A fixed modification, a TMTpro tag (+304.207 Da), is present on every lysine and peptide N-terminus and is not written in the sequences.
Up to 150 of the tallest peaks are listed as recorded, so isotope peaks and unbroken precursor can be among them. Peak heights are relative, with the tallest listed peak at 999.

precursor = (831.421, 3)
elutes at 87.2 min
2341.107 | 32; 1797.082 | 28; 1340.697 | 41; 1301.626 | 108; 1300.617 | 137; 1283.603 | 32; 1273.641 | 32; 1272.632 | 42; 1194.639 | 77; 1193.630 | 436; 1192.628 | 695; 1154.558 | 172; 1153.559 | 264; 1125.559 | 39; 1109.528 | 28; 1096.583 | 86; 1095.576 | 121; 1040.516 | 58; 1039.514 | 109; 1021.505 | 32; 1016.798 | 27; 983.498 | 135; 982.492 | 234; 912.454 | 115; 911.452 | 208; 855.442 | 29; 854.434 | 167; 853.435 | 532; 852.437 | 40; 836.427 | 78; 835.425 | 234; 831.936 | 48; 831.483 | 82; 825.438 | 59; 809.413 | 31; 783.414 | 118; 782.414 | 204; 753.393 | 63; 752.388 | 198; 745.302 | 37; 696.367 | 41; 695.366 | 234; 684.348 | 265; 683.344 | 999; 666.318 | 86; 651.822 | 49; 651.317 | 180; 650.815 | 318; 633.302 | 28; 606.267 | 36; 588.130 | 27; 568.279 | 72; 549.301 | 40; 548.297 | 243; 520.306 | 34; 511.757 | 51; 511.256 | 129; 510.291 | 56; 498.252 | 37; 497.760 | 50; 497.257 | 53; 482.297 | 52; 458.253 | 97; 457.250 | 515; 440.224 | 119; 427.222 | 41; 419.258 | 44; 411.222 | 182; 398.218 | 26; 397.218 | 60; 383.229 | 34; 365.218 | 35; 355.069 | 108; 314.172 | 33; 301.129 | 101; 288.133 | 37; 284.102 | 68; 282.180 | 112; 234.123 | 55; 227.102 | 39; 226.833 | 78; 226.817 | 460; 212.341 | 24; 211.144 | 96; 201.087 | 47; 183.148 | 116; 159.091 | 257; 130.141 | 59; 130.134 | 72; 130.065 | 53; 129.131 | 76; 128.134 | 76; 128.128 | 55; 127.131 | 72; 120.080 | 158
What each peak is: 120.080 (imm F); 127.131 (tag reporter); 128.128 (tag reporter); 128.134 (tag reporter); 129.131 (tag reporter); 130.134 (tag reporter); 130.141 (tag reporter); 159.091 (imm W); 183.148 (int. PL-CO); 201.087 (int. AE); 211.144 (int. PL); 227.102 (int. PE); 282.180 (int. PLA); 288.133 (int. TW); 301.129 (int. WN); 314.172 (int. LAE); 411.222 (int. PLAE); 419.258 (b1); 440.224 (y5-NH3); 457.250 (y5); 458.253 (y5 iso1); 510.291 (int. PLAEV); 520.306 (a2); 548.297 (b2); 549.301 (b2 iso1); 568.279 (y6-H2O); 666.318 (y7-NH3); 683.344 (y7); 684.348 (y7 iso1); 695.366 (b3); 696.367 (b3 iso1); 752.388 (b4); 753.393 (b4 iso1); 782.414 (y8); 783.414 (y8 iso1); 825.438 (a5); 835.425 (b5-H2O); 836.427 (b5-H2O iso1); 853.435 (b5); 854.434 (b5 iso1); 855.442 (b5 iso2); 911.452 (y9); 912.454 (y9 iso1); 982.492 (y10); 983.498 (y10 iso1); 1021.505 (b6-H2O); 1039.514 (b6); 1040.516 (b6 iso1); 1095.576 (y11); 1096.583 (y11 iso1); 1125.559 (a7); 1153.559 (b7); 1154.558 (b7 iso1); 1192.628 (y12); 1193.630 (y12 iso1); 1194.639 (y12 iso2); 1272.632 (a8); 1273.641 (a8 iso1); 1283.603 (b8-NH3); 1300.617 (b8); 1301.626 (b8 iso1)
Proposed sequence: NEFGTWNFPLAEVPEPGGAR
Probability: 0.99
Mods: only the fixed ones; Elemental formula: C108[13C]7H167N27[15N]2O33; Monoisotopic mass: 2491.2457 Da; Protein: Putative secreted protein (Bd0993, Q6MP71); Organism: Bdellovibrio bacteriovorus; Precursor neutral mass: 2491.241 Da

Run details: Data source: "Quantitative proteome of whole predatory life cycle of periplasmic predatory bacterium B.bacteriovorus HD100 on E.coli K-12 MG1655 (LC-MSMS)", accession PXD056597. In terms of species, the sample is from Bdellovibrio bacteriovorus HD100. Experimental condition: strain: HD100 and K-12 MG1655; material: cell pellet; genotype: wild type; medium: Ca/HEPES buffer. The proteins were cleaved with trypsin. These spectra were measured on Orbitrap Fusion Lumos.